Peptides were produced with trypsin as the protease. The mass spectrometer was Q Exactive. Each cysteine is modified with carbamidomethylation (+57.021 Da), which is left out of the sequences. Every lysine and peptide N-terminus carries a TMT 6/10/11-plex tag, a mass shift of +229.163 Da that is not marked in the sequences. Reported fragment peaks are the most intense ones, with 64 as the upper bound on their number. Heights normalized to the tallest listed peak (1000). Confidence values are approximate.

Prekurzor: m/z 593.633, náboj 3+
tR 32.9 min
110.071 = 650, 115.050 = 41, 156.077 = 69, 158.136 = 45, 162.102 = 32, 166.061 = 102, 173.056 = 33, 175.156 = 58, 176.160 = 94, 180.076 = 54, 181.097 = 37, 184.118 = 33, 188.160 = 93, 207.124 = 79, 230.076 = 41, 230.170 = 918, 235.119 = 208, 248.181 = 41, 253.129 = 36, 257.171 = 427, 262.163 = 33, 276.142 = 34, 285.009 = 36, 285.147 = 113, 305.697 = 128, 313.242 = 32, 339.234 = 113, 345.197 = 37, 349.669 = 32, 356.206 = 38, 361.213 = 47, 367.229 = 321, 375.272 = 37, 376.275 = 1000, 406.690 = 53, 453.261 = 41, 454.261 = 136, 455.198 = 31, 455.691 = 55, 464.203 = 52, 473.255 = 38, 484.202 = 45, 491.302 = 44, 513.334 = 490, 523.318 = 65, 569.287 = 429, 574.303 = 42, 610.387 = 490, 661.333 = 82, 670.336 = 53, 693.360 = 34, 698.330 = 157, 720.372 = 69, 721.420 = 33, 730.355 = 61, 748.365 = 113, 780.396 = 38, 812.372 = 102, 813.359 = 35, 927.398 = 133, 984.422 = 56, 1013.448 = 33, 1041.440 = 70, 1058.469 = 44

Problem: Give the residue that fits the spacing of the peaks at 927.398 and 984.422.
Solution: The distance between the peaks is 57.024, which fits the residue mass of glycine (G), 57.021.

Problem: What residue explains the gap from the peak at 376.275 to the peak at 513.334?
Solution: Measured gap 137.059 versus residue mass 137.059: a match to histidine (H).

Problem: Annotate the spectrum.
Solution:
376.275,y1
513.334,y2
257.171,y2(2+)
610.387,y3
305.697,y3(2+)
367.229,b1
184.118,b1(2+)
454.261,b2
569.287,b3
285.147,b3(2+)
698.330,b4
349.669,b4(2+)
812.372,b5
406.690,b5(2+)
927.398,b6
464.203,b6(2+)
984.422,b7
1041.440,b8
721.420,y4-NH3
361.213,y4-NH3(2+)
276.142,b3-H2O(2+)
455.198,b6-H2O(2+)
455.691,b6-NH3(2+)
484.202,b7-NH3(2+)
339.234,a1
670.336,a4
1013.448,a8
115.050,internal-GG
173.056,internal-DG
207.124,internal-PH-CO
230.076,internal-ND
235.119,internal-PH
110.071,Imm-H
230.170,intact tag

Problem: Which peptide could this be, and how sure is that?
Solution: HSDENDGGQPHK [near certain]

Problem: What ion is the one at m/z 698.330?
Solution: For m/z 698.330, the assignment is b4: the first 4 residues (HSDE), charge 1+.

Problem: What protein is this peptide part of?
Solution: Nuclear cap-binding protein subunit 1 (NCBP1, Q09161), residues 6 to 17.

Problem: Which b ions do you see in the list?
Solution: b1, b2, b3, b4, b5, b6, b7 and b8.